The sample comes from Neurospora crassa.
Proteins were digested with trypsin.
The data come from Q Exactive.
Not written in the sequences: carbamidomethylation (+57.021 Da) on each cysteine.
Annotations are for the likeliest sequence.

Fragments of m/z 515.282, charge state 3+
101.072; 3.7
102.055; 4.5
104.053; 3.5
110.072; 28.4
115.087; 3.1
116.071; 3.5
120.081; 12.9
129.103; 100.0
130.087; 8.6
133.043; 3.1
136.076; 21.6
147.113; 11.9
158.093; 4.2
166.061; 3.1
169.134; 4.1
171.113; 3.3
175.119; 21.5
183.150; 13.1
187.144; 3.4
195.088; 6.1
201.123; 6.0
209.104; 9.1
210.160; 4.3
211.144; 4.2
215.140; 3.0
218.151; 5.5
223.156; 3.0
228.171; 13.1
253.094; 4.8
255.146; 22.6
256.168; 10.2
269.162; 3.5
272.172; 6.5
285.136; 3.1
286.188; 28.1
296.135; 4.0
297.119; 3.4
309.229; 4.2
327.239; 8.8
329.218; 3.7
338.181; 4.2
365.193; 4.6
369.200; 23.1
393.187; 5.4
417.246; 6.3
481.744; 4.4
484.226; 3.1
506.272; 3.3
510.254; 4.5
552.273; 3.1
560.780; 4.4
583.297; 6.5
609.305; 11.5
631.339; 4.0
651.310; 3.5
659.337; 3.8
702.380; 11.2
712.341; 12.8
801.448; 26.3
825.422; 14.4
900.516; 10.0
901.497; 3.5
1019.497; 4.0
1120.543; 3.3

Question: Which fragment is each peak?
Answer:
y1 +R: 175.119
y3 +GH: 369.200
y4 +D: 484.226
y5 +V: 583.297
y6 +E: 712.341
y7 +L: 825.422
y8^2 +H: 481.744
y9 +G: 1019.497
y9^2: 510.254
y10 +T: 1120.543
y10^2: 560.780
y11^2 +P: 609.305
b2 +VK: 228.171
b3 +V: 327.239
y1-NH3: 158.093
b2-H2O: 210.160
b2-NH3: 211.144
b3-H2O: 309.229
int TGH: 296.135
int PTGH: 393.187
int PTGHL: 506.272
immonium E: 102.055
immonium H: 110.072

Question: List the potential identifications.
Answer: VKVPTGHLEVDGHR
Probability: 99%

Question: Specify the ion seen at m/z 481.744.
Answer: m/z 481.744 is y8^2: the last 8 residues (HLEVDGHR), charge 2+.

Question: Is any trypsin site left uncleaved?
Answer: Cleavage did not occur after K2; the total is 1.